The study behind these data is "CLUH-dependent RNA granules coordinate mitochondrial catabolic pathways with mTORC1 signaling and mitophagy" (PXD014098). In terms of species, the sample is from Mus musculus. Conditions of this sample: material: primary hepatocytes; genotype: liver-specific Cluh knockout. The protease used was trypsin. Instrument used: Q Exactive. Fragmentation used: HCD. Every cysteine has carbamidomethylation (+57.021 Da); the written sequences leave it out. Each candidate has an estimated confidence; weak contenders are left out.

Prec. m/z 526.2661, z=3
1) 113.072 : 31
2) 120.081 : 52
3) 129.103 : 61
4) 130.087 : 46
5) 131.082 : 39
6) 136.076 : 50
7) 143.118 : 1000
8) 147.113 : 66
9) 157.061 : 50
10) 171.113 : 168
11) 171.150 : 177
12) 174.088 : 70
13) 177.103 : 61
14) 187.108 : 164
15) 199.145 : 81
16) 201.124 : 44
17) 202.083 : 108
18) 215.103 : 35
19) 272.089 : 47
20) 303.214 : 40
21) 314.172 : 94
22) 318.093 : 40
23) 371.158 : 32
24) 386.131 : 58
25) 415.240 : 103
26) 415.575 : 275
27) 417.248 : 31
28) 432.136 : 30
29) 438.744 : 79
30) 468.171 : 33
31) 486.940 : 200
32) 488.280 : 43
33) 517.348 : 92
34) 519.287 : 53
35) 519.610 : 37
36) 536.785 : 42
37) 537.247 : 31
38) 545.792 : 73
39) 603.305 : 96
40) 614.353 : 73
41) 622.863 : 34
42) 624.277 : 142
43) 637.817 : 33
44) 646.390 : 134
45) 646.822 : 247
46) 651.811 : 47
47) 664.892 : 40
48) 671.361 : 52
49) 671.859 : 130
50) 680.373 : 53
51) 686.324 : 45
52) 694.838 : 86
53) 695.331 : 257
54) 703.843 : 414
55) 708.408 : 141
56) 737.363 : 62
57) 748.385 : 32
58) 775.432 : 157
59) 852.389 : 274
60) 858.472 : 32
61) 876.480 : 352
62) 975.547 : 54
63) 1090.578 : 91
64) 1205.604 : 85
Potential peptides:
1) GLNSDS[Formyl]VTEETLRK (fairly confident)
Molecular formula: C64H109N19O27 | Calculated mass: 1575.7740 Da | Error: +1.5 ppm | Cleavages seen: 11 of 13 | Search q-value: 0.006 | Protein's organism: Mus musculus | Measured neutral mass: 1575.776 Da | Residues the ladder does not order: G1-L2, T11-L12
Interpreted peaks:
- 147.113: y1
- 303.214: y2
- 517.348: y4
- 646.390: y5
- 775.432: y6
- 876.480: y7
- 438.744: y7²⁺
- 975.547: y8
- 488.280: y8²⁺
- 1090.578: y9
- 545.792: y9²⁺
- 1205.604: y10
- 603.305: y10²⁺
- 646.822: y11²⁺
- 703.843: y12²⁺
- 171.113: b2
- 129.103: y1-H2O
- 130.087: y1-NH3
- 858.472: y7-H2O
- 536.785: y9-H2O²⁺
- 637.817: y11-H2O²⁺
- 694.838: y12-H2O²⁺
- 695.331: y12-NH3²⁺
- 143.118: a2
- 174.088: internal NS-CO
- 187.108: internal S[Formyl]V-CO
- 201.124: internal VT
- 202.083: internal NS
- 215.103: internal S[Formyl]V
- 318.093: internal SDS[Formyl]
- 432.136: internal NSDS[Formyl]